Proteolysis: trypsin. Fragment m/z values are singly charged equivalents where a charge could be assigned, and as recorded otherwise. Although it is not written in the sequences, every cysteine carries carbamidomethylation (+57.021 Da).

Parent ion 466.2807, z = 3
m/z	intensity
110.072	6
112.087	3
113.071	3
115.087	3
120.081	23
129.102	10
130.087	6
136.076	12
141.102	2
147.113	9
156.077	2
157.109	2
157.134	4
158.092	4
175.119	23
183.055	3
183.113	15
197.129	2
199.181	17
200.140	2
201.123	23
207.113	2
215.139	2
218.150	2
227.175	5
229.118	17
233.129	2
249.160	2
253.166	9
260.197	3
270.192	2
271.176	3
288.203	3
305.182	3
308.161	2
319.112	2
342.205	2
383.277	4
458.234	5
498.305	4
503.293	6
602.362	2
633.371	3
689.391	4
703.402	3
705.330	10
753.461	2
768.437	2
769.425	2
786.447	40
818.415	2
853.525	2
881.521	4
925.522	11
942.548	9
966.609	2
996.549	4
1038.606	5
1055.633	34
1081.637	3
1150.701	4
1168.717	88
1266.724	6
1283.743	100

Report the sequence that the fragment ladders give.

With a charge of 3+, the precursor at m/z 466.2807 amounts to 1395.820 Da as a neutral molecule.

y series (read from the C-terminus; start 19.018, water plus a proton):
y1 175.119: +156.101 = R
y2 288.203: +113.084 = L/I
y4 503.293: +215.090 = perhaps N + T, or Q + S (order unknown)
y5 602.362: +99.069 = V
y6 689.391: +87.029 = S
y7 786.447: +97.056 = P
y8 942.548: +156.101 = R
y9 1055.633: +113.085 = L/I
y10 1168.717: +113.084 = L/I
y11 1283.743: +115.026 = D
Spacing between the final y ion and MH+: 113.08 = L/I

The b-ion series, read from the N-terminus, with a start of 1.007 (one proton):
b2 229.118: +228.111 = perhaps D + L/I, or E + V, or M + P (order unknown)
b3 342.205: +113.087 = L/I

That gives LDLLRPSV{215.090}LR; these steps do not settle the rest. Mass does not tell L from I, so L stands for either.

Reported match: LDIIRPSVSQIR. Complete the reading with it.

The gap of 215.090 is SQ, calculated 215.091.
The peptide's calculated mass is 1395.820 Da.

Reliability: high
Interpreted peaks: 112.087 immonium R-17; 157.109 y1-18; 158.092 y1-17; 175.119 y1; 199.181 internal-II-28; 201.123 a2; 227.175 internal-II; 229.118 b2; 270.192 y2-18; 271.176 y2-17; 288.203 y2; 342.205 b3; 383.277 internal-IIR; 498.305 internal-DIIR; 503.293 y4; 602.362 y5; 633.371 y11-18^2; 689.391 y6; 768.437 y7-18; 769.425 y7-17; 786.447 y7; 925.522 y8-17; 942.548 y8; 1038.606 y9-17; 1055.633 y9; 1150.701 y10-18; 1168.717 y10; 1266.724 y11-17; 1283.743 y11